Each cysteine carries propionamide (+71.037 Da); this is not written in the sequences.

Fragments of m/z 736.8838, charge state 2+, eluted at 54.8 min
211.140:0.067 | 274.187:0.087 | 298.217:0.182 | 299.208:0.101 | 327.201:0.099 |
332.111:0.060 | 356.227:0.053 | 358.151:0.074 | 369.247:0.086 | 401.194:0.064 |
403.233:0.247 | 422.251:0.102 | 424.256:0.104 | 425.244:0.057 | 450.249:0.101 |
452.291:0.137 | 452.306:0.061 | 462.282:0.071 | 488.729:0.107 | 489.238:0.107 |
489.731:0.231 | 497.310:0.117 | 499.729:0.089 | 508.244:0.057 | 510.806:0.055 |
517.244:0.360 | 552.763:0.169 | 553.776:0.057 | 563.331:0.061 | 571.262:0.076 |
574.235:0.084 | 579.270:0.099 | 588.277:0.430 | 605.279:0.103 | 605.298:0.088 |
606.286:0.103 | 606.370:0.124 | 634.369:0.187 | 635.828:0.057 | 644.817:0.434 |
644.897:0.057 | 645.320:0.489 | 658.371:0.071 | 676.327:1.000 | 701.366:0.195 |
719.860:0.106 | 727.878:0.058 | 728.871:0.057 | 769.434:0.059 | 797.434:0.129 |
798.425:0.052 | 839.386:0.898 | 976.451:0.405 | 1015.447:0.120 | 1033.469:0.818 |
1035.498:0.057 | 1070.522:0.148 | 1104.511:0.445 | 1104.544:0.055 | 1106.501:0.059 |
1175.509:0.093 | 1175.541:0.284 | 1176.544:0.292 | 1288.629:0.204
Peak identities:
y6: 676.327
y7: 839.386
y9: 1033.469
y12^2 M+1: 645.320
y10: 1104.511
y12^2: 644.817
y11^2: 588.277
y8: 976.451
y9^2: 517.244
y11 M+1: 1176.544
y11: 1175.541
y3: 403.233
y12: 1288.629
y13^2: 701.366
b7: 634.369
b3: 298.217
y10^2: 552.763
b11: 1070.522
b8: 797.434
a7: 606.370
y9-18: 1015.447
b6: 497.310
y8^2: 488.729
y11-18^2: 579.270
y5: 605.298
y2: 274.187
b4: 369.247
GHY internal: 358.151
SDE internal: 332.111
a8: 769.434
precursor-18^2: 727.878
Putative peptide: ALLAAGHYASDEVR
How sure: 99%
Calculated monoisotopic mass: 1471.7419 Da; Precursor error: +7.5 ppm; Share of listed intensity explained: 76%; Cleavages seen: 11 of 13; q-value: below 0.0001; Source protein: Spectrin alpha chain, non-erythrocytic 1 (SPTAN1, Q13813); Location: 426-439; Peptide ends: one end was not made by the enzyme; Order taken from the database: S10-D11, V13-R14

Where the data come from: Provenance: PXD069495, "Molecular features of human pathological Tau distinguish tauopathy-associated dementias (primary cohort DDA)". The biological material was derived from Homo sapiens. The digestion used trypsin. Mass spectrometer used: timsTOF Pro.